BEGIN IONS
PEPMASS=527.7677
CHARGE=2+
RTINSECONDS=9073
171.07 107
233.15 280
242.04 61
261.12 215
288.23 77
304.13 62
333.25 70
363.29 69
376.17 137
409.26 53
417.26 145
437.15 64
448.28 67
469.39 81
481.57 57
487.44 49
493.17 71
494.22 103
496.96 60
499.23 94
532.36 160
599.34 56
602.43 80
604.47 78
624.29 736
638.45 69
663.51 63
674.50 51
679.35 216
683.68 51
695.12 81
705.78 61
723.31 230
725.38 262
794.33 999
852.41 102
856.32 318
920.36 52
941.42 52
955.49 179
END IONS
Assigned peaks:
233.15 a(2)
261.12 b(2)
288.23 y(2)
376.17 b(3)
417.26 y(3)
532.36 y(4)
679.35 y(5)
794.33 y(6)
852.41 a(7)
941.42 y(7)
Match: LFDFDELR
Certainty: 0.99
Modified residues: none | Calculated monoisotopic mass: 1053.5131 Da | Explained intensity: 41% | Observed mass: 1053.521 Da

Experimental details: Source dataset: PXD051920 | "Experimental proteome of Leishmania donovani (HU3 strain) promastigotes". Organism: Leishmania donovani. Mid-log promastigotes lysed in SDS/urea buffer; S-Trap trypsin digestion or short-run SDS-PAGE in-gel digestion with trypsin or chymotrypsin; C18 desalting; nanoLC (180 min gradient, C18) on LTQ-Orbitrap Velos Pro, top-20 DDA with dynamic exclusion. Sample conditions: strain: HU3; material: promastigote cells; time: mid-logarithmic growth phase; medium: RPMI with 10% fetal bovine serum and hemin. Peptides were generated by digestion with trypsin. For these measurements the instrument was LTQ Orbitrap Velos. Fragment tolerance: 0.5 m/z.